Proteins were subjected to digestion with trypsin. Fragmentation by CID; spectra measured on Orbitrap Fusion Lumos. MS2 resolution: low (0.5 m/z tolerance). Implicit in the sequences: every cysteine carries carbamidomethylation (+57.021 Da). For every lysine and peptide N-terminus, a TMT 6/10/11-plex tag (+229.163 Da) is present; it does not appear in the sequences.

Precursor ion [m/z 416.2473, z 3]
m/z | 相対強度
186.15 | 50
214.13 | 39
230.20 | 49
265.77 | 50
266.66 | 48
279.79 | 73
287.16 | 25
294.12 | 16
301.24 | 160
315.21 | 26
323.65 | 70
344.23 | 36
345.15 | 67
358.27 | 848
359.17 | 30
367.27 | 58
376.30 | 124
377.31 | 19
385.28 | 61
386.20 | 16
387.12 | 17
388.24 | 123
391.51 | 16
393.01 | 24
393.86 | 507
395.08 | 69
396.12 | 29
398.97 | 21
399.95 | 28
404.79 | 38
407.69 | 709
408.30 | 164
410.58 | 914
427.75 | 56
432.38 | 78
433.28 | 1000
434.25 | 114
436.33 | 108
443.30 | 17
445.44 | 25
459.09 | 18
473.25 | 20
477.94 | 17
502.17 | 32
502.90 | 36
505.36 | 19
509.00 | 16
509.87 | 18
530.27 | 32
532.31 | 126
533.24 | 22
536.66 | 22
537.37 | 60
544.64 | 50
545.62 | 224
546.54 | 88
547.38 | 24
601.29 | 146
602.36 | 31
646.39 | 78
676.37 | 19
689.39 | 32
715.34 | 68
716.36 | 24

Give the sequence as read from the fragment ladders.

From precursor m/z 416.2473 and charge 3+, the neutral mass comes to 1245.720 Da.

y ladder, read from the C-terminal end, beginning with water plus a proton (19.018):
y1 376.30: +357.28 = K(+229.16)
y2 433.28: +56.98 = G
y3 532.31: +99.03 = V
y4 646.39: +114.08 = N
From the last y ion to the whole peptide (MH+): 600.34 = a gap, left open

Beginning at a proton (1.007), read the b ions from the N-terminus:
b1 367.27: +366.26 = H with the terminal +229.16
b2 530.27: +163.00 = Y
b3 601.29: +71.02 = A
b4 715.34: +114.05 = N
From the end of the b ladder to the whole peptide (MH+, less water): 513.38 = a gap (could be K(+229.16) + R, in either order)

The match is the peptide HYANVGK. Its calculated mass is 1245.724 Da.

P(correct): 99%
Marked peaks:
301.24: b3++
323.65: y4++
358.27: b4++ or y1-H2O
367.27: b1
376.30: y1
377.31: y1 isotope
407.69: b5++
410.58: parent-H2O+++
433.28: y2
434.25: y2 isotope
436.33: b6++
530.27: b2
532.31: y3
533.24: y3 isotope
601.29: b3
602.36: b3 isotope
646.39: y4
715.34: b4
716.36: b4 isotope